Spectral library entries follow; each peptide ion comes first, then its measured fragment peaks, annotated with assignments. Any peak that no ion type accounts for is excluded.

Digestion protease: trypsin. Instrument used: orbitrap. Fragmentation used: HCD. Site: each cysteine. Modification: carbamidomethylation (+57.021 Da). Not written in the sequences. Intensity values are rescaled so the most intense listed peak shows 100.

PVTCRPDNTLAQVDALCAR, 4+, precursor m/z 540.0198
  101.071;75 <Imm-Q>
  133.043;11 <Imm-C(cam)>
  169.133;81 <a2+>
  175.119;29 <y1+>
  197.128;59 <b2+>
  246.156;9 <y2+>
  406.186;70 <y3+>
  470.717;22 <b8++>
  512.237;33 <b9-H2O++>
  519.269;49 <y4+>
  521.241;100 <b9++>
  568.773;10 <b10-H2O++>
  577.783;36 <b10++>
  590.308;74 <y5+>
  613.296;11 <b11++>
  614.308;10 <b5+>
  705.333;99 <y6+>
  804.399;26 <y7+>
Conf.: confident, 99%

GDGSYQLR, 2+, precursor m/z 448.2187
  101.071;37 <Imm-Q>
  136.076;67 <Imm-Y>
  145.061;58 <a2+>
  158.092;9 <y1-NH3+>
  173.055;67 <b2+>
  175.118;75 <y1+>
  230.077;9 <b3+>
  271.176;6 <y2-NH3+>
  288.202;36 <y2+>
  353.189;10 <y6-H2O++>
  399.236;16 <y3-NH3+>
  416.260;64 <y3+>
  579.324;100 <y4+>
  666.356;29 <y5+>
  723.377;80 <y6+>
Conf.: confident, 99%

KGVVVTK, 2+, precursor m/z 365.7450
  129.102;100 <y1-H2O+>
  130.086;64 <y1-NH3+>
  147.113;77 <y1+>
  169.097;5 <b2-NH3+>
  186.123;5 <b2+>
  215.139;20 <y4-NH3++>
  230.150;24 <y2-H2O+>
  248.160;58 <y2+>
  257.197;15 <a3+>
  268.165;16 <b3-NH3+>
  285.192;12 <b3+>
  298.212;4 <int(VVV)>
  300.189;6 <int(VVT)>
  347.230;17 <y3+>
  384.259;41 <b4+>
  446.299;23 <y4+>
  455.333;7 <a5+>
  466.302;14 <b5-NH3+>
  483.329;6 <b5+>
  545.369;23 <y5+>
Conf.: confident, 98%